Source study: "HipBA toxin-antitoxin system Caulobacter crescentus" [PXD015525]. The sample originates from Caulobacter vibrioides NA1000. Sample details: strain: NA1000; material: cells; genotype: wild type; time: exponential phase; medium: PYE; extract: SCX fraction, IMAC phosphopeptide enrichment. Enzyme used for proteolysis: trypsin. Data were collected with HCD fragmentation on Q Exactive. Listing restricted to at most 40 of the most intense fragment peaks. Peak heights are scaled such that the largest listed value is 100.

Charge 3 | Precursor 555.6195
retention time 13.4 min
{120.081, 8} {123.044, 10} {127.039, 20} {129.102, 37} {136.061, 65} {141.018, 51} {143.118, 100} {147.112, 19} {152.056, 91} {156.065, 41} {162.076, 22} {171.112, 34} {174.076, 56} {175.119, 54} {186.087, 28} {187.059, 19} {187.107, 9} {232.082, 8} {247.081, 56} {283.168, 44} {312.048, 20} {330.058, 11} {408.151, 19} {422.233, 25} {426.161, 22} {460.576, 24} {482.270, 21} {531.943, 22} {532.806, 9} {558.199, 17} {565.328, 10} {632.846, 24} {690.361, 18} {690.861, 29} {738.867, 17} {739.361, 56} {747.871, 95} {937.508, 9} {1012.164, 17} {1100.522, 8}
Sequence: AVDDAETRLEPHRR, good
Modified residues: none | Molecular formula: C68H113N25O24 | Calculated monoisotopic mass: 1663.8390 Da | Precursor error: -1.4 ppm | Explained intensity: 44% | Bond coverage: 7 of 13 | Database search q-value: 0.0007 | Observed mass: 1663.837 Da | Residues the ladder does not order: A5-E6, T7-E10, P11-R13
Peak annotations: 143.118 -> a2; 171.112 -> b2; 175.119 -> y1; 283.168 -> y4²⁺; 460.576 -> y11³⁺; 531.943 -> y13³⁺; 532.806 -> y8²⁺; 565.328 -> y4; 632.846 -> y10²⁺; 690.361 -> y11²⁺; 690.861 -> y11²⁺ iso1; 738.867 -> y12-H2O²⁺; 739.361 -> y12-NH3²⁺; 747.871 -> y12²⁺; 1100.522 -> b10